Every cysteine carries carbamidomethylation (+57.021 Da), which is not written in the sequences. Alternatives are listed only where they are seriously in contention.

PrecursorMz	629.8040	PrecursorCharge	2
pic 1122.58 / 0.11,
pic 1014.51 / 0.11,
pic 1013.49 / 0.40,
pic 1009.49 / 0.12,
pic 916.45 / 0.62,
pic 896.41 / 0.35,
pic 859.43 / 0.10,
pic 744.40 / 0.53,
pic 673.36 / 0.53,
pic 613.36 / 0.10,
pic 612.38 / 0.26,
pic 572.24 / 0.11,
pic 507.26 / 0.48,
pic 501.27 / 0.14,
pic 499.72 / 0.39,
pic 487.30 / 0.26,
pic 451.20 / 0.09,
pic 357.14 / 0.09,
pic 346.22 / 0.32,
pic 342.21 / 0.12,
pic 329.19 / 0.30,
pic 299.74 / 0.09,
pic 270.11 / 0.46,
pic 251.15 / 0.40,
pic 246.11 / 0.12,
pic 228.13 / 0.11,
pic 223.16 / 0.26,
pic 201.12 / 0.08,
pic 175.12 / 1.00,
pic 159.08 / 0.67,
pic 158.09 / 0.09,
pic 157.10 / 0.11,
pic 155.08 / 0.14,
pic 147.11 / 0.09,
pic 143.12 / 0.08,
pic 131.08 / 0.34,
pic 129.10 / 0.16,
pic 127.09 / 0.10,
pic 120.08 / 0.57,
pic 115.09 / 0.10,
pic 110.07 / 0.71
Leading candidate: SASPGDAGEQAIR
Probability correct: 99%
Close rivals: none
Mods: none | Formula: C50H83N17O21 | Monoisotopic mass: 1257.5949 Da | Mass error: -1.2 ppm | Share of listed intensity explained: 54% | Organism: Homo sapiens | Precursor neutral mass: 1257.593 Da | Termini: one end was not made by the enzyme
Fragment annotation: 127.09 (int PG-CO), 131.08 (a2), 155.08 (int PG), 158.09 (y1-NH3), 159.08 (b2), 175.12 (y1), 246.11 (b3), 270.11 (int PGD), 342.21 (y3-NH3), 357.14 (int SPGD), 487.30 (y4), 507.26 (y10++), 673.36 (y6), 744.40 (y7), 859.43 (y8), 916.45 (y9), 1013.49 (y10)

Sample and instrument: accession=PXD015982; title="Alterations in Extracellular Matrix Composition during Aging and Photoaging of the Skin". Derived from Homo sapiens. Proteins were subjected to digestion with trypsin. Instrument: LTQ Orbitrap Velos.